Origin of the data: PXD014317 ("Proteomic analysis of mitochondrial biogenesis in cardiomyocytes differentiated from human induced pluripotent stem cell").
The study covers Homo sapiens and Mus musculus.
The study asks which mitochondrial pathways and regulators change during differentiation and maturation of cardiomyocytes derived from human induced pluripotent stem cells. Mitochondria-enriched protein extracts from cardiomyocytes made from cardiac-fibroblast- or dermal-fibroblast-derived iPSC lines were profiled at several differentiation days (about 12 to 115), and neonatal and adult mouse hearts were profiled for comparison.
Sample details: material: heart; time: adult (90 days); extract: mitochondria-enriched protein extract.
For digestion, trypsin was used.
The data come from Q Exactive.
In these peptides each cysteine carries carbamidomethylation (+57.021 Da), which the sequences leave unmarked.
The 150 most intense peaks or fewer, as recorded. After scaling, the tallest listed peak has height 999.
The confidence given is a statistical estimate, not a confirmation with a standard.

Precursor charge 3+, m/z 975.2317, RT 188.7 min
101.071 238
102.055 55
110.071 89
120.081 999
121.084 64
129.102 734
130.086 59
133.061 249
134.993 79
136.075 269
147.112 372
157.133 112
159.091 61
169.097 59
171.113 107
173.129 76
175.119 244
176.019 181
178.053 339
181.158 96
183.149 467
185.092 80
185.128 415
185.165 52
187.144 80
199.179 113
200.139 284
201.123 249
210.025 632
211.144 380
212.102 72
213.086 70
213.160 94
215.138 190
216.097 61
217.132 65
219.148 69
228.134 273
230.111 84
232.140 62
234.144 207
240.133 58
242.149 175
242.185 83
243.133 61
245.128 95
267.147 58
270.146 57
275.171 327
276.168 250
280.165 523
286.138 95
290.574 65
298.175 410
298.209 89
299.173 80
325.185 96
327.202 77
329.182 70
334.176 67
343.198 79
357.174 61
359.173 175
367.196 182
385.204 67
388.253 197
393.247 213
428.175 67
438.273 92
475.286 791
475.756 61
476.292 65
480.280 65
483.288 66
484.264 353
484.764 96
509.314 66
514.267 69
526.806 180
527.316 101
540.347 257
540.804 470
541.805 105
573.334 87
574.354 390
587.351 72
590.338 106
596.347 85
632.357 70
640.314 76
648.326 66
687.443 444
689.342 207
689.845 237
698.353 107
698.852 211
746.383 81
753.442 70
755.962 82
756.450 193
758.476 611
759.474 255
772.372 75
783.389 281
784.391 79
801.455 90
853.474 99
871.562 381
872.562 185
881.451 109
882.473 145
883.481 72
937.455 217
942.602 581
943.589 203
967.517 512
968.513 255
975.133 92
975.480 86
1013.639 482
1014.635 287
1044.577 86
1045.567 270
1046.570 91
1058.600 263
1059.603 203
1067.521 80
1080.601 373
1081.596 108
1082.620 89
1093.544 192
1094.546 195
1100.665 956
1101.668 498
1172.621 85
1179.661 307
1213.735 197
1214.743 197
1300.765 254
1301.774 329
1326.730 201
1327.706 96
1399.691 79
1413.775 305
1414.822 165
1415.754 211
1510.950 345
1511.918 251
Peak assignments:
120.081 F immonium
121.084 F immonium isotope
129.102 y1-H2O+
130.086 y1-NH3+
147.112 y1+
157.133 a2+
171.113 internal LG
183.149 internal PL-CO
185.092 internal SP
185.128 b2+
185.165 internal IV-CO
200.139 y2-H2O+
201.123 y2-NH3+
211.144 internal PL
212.102 internal NP
213.086 internal PD
213.160 internal IV
216.097 internal TN
228.134 internal NI
230.111 internal SAA
242.149 internal LGA
242.185 internal LK
275.171 y3+
280.165 internal SPL-H2O
298.175 internal SPL
298.209 b3+
327.202 internal NIV
329.182 internal TNI
334.176 internal VFS
343.198 internal ISAA
385.204 internal SPLS
388.253 y4+
428.175 internal NPDT
475.286 y5+
475.756 b9-NH3++
476.292 y5+ isotope
484.264 b9++
484.764 b9++ isotope
540.347 b5+
540.804 b10++
574.354 y6+
590.338 b11++
687.443 y7+
755.962 y16++
758.476 y8+
759.474 y8+ isotope
853.474 b8+
871.562 y9+
872.562 y9+ isotope
942.602 y10+
967.517 b9+
968.513 b9+ isotope
1013.639 y11+
1014.635 y11+ isotope
1080.601 b10+
1081.596 b10+ isotope
1100.665 y12+
1101.668 y12+ isotope
1179.661 b11+
1213.735 y13+
1214.743 y13+ isotope
1300.765 y14+
1301.774 y14+ isotope
1326.730 b12+
1413.775 b13+
Call: LALKNPDTNIVFSPLSISAALALVSLGAK - likely; alternatively LALKNPDTNIVFSPLSISAALAIVSLGAK - unlikely
Mass alone cannot separate the I and L versions.
Observed mass: 2922.673 Da